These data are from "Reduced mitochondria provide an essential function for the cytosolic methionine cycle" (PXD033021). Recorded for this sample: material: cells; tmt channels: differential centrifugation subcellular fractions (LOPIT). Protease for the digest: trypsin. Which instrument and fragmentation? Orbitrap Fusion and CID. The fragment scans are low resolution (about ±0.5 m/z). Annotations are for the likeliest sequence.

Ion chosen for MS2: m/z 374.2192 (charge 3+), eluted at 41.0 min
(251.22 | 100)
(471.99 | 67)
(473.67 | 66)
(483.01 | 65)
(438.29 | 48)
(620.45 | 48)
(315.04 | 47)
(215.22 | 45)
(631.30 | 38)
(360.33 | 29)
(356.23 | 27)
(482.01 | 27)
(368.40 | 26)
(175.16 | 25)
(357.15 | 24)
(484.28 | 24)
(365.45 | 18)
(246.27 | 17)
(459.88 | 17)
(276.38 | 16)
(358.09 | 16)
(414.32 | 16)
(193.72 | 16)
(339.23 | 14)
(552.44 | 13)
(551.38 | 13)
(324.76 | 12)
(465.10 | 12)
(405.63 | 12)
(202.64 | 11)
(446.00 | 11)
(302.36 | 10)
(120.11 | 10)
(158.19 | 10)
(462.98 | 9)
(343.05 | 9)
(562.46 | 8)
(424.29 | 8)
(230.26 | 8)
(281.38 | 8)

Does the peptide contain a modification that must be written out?
Yes. To be listed: a TMT 6/10/11-plex tag on the N-terminus.

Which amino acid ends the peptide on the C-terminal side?
It is arginine (R).

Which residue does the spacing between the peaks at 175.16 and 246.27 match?
With a residue mass of 71.04, alanine (A) matches the gap of 71.11.

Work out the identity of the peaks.
mz,ion
175.16,y1
246.27,y2
193.72,b1 2+
251.22,b2 2+
324.76,b3 2+
438.29,b5 2+
158.19,y1-NH3
356.23,y3-H2O
484.28,b2-NH3
365.45,b4-H2O 2+
620.45,y5 or a3
120.11,imm. F

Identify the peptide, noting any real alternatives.
[TMT6plex]-RDFVQAR (99%)

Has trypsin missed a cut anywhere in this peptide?
Number missed: 1, directly after R1.

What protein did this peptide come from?
Phosphatidylcholine transfer protein (PAPYR_4442, A0ABQ8UKD8), residues 259 to 265.

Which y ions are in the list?
y1 and y2.